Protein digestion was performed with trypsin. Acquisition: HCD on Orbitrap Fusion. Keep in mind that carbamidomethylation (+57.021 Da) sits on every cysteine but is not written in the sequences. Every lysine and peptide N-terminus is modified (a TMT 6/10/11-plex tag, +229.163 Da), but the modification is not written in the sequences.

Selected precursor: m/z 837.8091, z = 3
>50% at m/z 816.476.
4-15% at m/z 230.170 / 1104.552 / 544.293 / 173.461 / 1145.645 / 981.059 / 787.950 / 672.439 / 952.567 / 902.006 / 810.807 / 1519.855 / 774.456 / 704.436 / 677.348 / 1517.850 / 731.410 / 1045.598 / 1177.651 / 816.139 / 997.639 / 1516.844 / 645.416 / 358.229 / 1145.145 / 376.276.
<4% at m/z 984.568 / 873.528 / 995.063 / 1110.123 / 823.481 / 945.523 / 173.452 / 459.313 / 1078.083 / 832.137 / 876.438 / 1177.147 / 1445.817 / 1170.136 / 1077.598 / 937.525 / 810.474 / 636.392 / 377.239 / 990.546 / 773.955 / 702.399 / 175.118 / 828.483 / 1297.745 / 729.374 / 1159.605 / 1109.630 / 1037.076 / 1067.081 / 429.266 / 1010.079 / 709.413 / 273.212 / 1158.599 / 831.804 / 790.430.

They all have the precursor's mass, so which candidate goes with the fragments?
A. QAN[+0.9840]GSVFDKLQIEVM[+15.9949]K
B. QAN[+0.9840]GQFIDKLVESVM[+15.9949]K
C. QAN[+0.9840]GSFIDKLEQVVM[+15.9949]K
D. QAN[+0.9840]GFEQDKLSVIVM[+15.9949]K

Answer: B
b and y ions matched to peaks: 9 for A, 17 for B, 8 for C and 8 for D.

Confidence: 99%
Explained peaks:
376.276 → y(1)
709.413 → y(4)
937.525 → y(6)
704.436 → y(8)++
984.568 → y(13)++
1077.598 → y(15)++
358.229 → b(1)
429.266 → b(2)
544.293 → b(3)
729.374 → b(5)
876.438 → b(6)
1104.552 → b(8)
731.410 → b(9)++
787.950 → b(10)++
902.006 → b(12)++
945.523 → b(13)++
995.063 → b(14)++
459.313 → y(2)-CH4SO
645.416 → y(4)-CH4SO
774.456 → y(5)-CH4SO
873.528 → y(6)-CH4SO
672.439 → y(8)-CH4SO++
952.567 → y(13)-CH4SO++
1045.598 → y(15)-CH4SO++
828.483 → b(11)-H2O++
816.476 → parent-CH4SO+++
831.804 → parent-H2O+++
832.137 → parent-NH3+++
230.170 → intact tag